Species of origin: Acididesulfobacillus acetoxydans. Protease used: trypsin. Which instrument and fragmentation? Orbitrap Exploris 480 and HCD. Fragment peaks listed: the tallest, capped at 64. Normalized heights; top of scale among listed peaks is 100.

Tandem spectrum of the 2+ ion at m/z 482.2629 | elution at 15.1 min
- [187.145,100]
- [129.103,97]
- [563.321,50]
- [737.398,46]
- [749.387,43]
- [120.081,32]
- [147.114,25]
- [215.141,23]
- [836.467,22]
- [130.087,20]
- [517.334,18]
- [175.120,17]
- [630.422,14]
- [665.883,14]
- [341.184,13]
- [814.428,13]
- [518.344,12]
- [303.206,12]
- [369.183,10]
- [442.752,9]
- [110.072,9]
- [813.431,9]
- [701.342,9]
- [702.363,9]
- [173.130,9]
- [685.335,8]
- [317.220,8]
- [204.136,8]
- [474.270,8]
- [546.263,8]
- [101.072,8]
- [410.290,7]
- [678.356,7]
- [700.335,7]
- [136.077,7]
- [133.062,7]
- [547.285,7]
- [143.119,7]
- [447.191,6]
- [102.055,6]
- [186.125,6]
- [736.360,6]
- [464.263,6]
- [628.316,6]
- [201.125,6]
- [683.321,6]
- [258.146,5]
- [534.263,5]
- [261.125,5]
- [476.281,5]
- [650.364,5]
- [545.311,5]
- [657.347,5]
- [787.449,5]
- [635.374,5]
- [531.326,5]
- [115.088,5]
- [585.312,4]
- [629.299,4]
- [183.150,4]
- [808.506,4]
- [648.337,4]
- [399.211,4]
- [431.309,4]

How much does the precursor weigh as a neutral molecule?
962.511 Da. Working: subtract the proton mass 1.00728 from the m/z, then multiply by 2.

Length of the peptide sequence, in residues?
It has 9 residues.

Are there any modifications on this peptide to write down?
The answer is no.

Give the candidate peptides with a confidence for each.
TLADPYVGK, high

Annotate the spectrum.
187.145 → a(2)
129.103 → y(1)-H2O
563.321 → y(5)
749.387 → y(7)
147.114 → y(1)
215.141 → b(2)
130.087 → y(1)-NH3
303.206 → y(3)
204.136 → y(2)
678.356 → y(6)
136.077 → imm(Y)
447.191 → internal-ADPY
186.125 → y(2)-H2O
Probably mixed in: IDRENGKISLGLK (3+), giving y(3) 317.220, y(6) 630.422, b(6) 685.335, b(7) 813.431